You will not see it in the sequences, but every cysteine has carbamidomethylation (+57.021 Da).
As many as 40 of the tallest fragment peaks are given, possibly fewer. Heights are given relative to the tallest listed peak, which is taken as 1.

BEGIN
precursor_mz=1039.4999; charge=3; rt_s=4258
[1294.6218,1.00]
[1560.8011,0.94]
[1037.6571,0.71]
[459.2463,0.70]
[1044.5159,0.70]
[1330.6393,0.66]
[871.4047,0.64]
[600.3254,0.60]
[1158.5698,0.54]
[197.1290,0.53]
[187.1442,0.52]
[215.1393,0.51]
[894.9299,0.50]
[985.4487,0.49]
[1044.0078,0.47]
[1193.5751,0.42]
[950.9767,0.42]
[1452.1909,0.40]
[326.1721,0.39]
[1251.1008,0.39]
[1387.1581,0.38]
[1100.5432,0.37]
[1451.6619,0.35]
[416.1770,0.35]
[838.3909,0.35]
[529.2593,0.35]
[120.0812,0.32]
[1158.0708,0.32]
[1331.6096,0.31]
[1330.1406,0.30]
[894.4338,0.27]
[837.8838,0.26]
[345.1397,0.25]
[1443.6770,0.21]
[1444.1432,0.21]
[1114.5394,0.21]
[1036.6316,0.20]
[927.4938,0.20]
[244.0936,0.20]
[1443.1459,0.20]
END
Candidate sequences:
#1 ITENASDADLWLLNSCTVKNPAEDHFR, probability 0.99
Formula: C134H206N38O46S
Calculated monoisotopic mass: 3115.4669 Da
Mass error: +3.5 ppm
Explained intensity: 78%
Bonds covered: 15 of 26
Protein: Threonylcarbamoyladenosine tRNA methylthiotransferase (CDKAL1, Q5VV42)
Protein positions: 94-120
Ions assigned:
y3 459.2463
y7 871.4047
y8 985.4487
y14^2+ 837.8838
y15^2+ 894.4338
y16^2+ 950.9767
y17^2+ 1044.0078
y18^2+ 1100.5432
y19^2+ 1158.0708
y20^2+ 1193.5751
y21^2+ 1251.1008
y22^2+ 1294.6218
y23^2+ 1330.1406
y24^2+ 1387.1581
y25^2+ 1451.6619
b2 215.1393
b5 529.2593
y25-17^2+ 1443.1459
b2-18 197.1290
b3-18 326.1721
b20-18^2+ 1114.5394
a2 187.1442
int EN 244.0936
int TEN 345.1397
int TENA 416.1770
immonium F 120.0812
y14^2+ isotope 838.3909
y15^2+ isotope 894.9299
y17^2+ isotope 1044.5159
y19^2+ isotope 1158.5698
y23^2+ isotope 1330.6393

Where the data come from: Sample origin: Homo sapiens. Recorded for this sample: extract: whole proteome; method: triplex SILAC (light/medium/heavy), basic reversed-phase fractionation, Q Exactive; silac mix: light DMSO, medium lenalidomide 1 uM, heavy lenalidomide 10 uM; fraction: 11. Peptides were generated by digestion with trypsin. MS2 fragmentation method: HCD.